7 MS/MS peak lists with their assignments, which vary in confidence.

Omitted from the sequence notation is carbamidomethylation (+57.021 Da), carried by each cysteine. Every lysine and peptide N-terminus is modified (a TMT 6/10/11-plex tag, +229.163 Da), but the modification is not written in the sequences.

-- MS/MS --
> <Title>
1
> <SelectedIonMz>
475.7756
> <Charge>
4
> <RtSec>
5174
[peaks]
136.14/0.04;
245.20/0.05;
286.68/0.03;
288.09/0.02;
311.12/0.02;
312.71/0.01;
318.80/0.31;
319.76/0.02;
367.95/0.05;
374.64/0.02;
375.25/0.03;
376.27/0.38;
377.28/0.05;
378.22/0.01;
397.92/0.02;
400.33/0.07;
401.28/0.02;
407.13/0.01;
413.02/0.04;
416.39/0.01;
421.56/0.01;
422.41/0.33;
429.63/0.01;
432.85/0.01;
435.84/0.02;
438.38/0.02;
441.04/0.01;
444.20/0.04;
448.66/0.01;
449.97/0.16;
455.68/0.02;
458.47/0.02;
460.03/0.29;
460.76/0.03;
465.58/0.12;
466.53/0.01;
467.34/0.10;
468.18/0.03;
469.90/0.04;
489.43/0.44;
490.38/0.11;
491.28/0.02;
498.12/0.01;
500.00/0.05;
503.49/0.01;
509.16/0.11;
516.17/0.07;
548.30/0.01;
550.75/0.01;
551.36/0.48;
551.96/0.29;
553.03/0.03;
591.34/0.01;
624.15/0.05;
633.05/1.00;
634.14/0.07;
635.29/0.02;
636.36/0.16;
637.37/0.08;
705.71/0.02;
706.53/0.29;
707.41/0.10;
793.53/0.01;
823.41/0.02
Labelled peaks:
y1	376.27
y2	489.43
y2^2	245.20
y3	636.36
y3^2	318.80
y4^2	400.33
b6^2	551.36
b7^2	633.05
b8^2	706.53
b4-H2O^2	449.97
imm(Y)	136.14
y1 M+1	377.28
y2 M+1	490.38
y3 M+1	637.37
Sequence: KDVDNAYM(ox)IK
Certainty: very strong
Molecular formula: C76[13C]12H145N16[15N]3O24S | Monoisotopic mass: 1899.0744 Da | Mass error: -0.6 ppm | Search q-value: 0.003 | Residues whose order the peaks leave open: K1-A6

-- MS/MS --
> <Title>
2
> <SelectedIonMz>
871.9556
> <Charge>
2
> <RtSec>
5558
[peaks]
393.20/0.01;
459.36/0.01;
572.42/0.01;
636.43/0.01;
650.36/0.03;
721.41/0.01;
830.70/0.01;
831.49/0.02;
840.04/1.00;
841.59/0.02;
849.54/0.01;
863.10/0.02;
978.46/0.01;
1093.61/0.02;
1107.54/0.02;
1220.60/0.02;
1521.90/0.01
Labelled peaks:
y3	636.43
y7	1093.61
b3	650.36
b4	721.41
b5	849.54
b6	978.46
b7	1107.54
b8	1220.60
b5-H2O	831.49
parent-H2O^2	863.10
Sequence: YQEAQEEIM(ox)K
Certainty: strong
Molecular formula: C70[13C]8H125N15[15N]2O25S | Monoisotopic mass: 1741.8962 Da | Mass error: +0.2 ppm | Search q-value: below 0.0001 | Residues whose order the peaks leave open: Y1-E3, M9-K10

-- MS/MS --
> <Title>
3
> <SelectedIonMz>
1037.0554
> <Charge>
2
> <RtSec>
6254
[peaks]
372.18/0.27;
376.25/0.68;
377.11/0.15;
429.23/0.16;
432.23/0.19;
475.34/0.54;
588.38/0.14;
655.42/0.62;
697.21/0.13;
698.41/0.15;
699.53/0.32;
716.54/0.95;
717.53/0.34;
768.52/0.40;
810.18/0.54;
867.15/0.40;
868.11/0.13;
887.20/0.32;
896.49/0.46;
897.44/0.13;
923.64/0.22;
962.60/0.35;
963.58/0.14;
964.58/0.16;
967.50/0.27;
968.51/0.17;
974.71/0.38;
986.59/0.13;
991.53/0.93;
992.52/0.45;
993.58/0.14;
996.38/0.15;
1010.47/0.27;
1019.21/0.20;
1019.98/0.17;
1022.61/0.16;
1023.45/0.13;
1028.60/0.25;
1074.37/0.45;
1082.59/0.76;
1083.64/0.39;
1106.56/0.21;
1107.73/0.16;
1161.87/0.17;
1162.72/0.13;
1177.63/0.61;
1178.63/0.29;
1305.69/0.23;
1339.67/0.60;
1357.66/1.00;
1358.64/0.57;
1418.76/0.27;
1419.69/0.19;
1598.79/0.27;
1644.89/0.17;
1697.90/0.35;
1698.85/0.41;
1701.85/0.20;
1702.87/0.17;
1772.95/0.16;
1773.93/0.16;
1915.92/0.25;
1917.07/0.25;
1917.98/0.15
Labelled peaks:
y1	376.25
y2	475.34
y3	588.38
y4	716.54
y6	991.53
y7	1106.56
y8	1177.63
y9	1305.69
y10	1418.76
y12	1644.89
y13	1701.85
y14	1772.95
y14^2	887.20
b2	372.18
b3	429.23
b5	655.42
b6	768.52
b7	896.49
b8	967.50
b9	1082.59
b11	1357.66
b13	1598.79
b14	1697.90
y4-H2O	698.41
y4-NH3	699.53
b11-H2O	1339.67
y1 M+1	377.11
y4 M+1	717.53
b7 M+1	897.44
b8 M+1	968.51
y6 M+1	992.52
b9 M+1	1083.64
y7 M+1	1107.73
y8 M+1	1178.63
b11 M+1	1358.64
y10 M+1	1419.69
b14 M+1	1698.85
y13 M+1	1702.87
y14 M+1	1773.93
Sequence: AAGPELQADCDQIVK
Certainty: very strong
Molecular formula: C83[13C]8H151N21[15N]2O29S | Monoisotopic mass: 2072.0978 Da | Mass error: -0.7 ppm | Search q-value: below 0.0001 | Residues whose order the peaks leave open: P4-E5, C10-D11

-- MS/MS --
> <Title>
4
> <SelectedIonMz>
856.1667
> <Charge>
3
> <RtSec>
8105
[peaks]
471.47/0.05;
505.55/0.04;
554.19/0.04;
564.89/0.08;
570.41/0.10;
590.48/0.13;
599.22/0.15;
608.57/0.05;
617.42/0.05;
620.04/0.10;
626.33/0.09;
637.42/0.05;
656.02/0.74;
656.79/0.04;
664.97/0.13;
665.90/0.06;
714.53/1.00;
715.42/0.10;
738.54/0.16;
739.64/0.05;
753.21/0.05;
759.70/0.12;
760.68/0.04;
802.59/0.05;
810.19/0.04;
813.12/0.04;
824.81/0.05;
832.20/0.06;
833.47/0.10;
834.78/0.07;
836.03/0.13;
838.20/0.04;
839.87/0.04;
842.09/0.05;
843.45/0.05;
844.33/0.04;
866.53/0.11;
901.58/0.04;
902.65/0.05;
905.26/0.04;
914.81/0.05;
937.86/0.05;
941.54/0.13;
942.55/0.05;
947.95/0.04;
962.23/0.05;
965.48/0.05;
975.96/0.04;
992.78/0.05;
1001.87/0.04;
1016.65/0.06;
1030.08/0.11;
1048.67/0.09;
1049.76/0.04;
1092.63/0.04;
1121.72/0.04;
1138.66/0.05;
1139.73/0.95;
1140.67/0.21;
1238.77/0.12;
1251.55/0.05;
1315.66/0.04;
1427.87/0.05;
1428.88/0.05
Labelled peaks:
y7	941.54
y9	1139.73
y10	1238.77
y10^2	620.04
b4	570.41
b10^2	564.89
b11^2	608.57
b12^2	664.97
b13	1427.87
b13^2	714.53
y9-H2O	1121.72
b12-H2O^2	656.02
y7 M+1	942.55
y9 M+1	1140.67
b13 M+1	1428.88
Sequence: AATPTVVSATSLVPTPNPISGK
Certainty: weak

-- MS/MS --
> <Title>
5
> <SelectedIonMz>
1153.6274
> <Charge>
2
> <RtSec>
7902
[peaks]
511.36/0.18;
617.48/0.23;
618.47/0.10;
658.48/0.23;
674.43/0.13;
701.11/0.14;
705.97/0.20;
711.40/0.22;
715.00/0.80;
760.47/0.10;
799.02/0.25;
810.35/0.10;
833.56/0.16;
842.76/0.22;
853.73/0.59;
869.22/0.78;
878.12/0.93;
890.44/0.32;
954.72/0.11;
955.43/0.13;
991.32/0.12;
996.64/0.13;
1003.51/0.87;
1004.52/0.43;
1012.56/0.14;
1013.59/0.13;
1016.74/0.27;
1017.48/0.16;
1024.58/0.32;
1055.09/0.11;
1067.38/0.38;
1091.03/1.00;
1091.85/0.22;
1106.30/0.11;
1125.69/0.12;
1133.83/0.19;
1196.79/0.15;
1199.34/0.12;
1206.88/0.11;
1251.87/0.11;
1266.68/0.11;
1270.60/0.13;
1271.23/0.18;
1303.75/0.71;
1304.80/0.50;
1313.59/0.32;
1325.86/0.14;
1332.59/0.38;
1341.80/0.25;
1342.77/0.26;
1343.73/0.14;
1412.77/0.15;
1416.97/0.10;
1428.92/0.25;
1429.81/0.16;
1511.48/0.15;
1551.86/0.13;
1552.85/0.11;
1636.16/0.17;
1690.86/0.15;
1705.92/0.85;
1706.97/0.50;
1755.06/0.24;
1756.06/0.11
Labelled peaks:
y3	617.48
y6	996.64
y8	1206.88
y9	1303.75
y10	1416.97
b6	890.44
b7	1003.51
y3 M+1	618.47
b7 M+1	1004.52
y9 M+1	1304.80
Sequence: TVCGENLPPLTYDQLK
Certainty: strong
Molecular formula: C97[13C]8H170N22[15N]2O31S | Monoisotopic mass: 2305.2394 Da | Mass error: +0.4 ppm | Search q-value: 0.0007 | Residues whose order the peaks leave open: T1-N6, P9-L10, T11-D13, Q14-K16

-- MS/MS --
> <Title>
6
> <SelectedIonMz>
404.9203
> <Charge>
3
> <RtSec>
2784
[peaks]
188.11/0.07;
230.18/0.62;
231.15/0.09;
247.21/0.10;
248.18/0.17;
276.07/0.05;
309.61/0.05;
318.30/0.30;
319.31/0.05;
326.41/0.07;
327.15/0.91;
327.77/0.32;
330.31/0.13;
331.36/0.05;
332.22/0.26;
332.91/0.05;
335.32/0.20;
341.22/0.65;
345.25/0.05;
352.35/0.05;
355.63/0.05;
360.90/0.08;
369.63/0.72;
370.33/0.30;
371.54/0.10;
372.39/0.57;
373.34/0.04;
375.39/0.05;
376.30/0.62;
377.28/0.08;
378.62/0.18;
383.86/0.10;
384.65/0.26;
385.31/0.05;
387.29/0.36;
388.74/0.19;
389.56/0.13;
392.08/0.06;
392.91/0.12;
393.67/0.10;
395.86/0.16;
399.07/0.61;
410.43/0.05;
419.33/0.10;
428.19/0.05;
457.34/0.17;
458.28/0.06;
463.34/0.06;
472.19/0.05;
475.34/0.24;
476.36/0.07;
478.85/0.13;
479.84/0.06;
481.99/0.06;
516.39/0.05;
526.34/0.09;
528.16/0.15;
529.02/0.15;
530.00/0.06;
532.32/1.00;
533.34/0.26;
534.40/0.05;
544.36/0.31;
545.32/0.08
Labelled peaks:
y1	376.30
y2	475.34
y3	532.32
y4^2	335.32
b2	457.34
b3	544.36
b4^2	341.22
b5^2	369.63
b6^2	419.33
b3-H2O	526.34
a3	516.39
parent-H2O^3	399.07
y1 M+1	377.28
b2 M+1	458.28
y2 M+1	476.36
y3 M+1	533.34
b3 M+1	545.32
Sequence: VQSHGVK
Certainty: very strong
Molecular formula: C48[13C]8H95N13[15N]2O14 | Monoisotopic mass: 1211.7392 Da | Mass error: -0.1 ppm | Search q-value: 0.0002 | Residues whose order the peaks leave open: V1-Q2

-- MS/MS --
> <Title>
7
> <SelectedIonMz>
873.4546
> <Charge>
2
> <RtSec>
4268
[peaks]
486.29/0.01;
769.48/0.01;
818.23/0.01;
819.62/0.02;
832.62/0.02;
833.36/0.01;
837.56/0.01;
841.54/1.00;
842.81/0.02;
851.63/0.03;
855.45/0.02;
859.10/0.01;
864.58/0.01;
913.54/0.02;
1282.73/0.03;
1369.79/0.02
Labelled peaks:
y4	486.29
y8	913.54
y13	1282.73
y14	1369.79
b7	833.36
Sequence: M(ox)SPSGGAPQTTPTLR
Certainty: strong
Molecular formula: C70[13C]4H125N20[15N]O25S | Monoisotopic mass: 1744.8981 Da | Mass error: -2.0 ppm | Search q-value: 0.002 | Residues whose order the peaks leave open: P3-A7, P8-T11, P12-R15

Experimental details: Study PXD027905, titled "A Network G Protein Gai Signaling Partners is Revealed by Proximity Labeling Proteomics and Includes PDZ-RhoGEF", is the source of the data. The biological source of the sample is Homo sapiens. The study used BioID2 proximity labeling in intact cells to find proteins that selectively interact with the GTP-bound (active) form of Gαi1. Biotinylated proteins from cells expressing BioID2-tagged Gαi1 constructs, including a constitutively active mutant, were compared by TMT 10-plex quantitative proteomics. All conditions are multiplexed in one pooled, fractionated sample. Enzymatic digestion was performed using trypsin. For these measurements the instrument was Orbitrap Fusion and fragmentation was done by CID. MS2 resolution: low (0.5 m/z tolerance).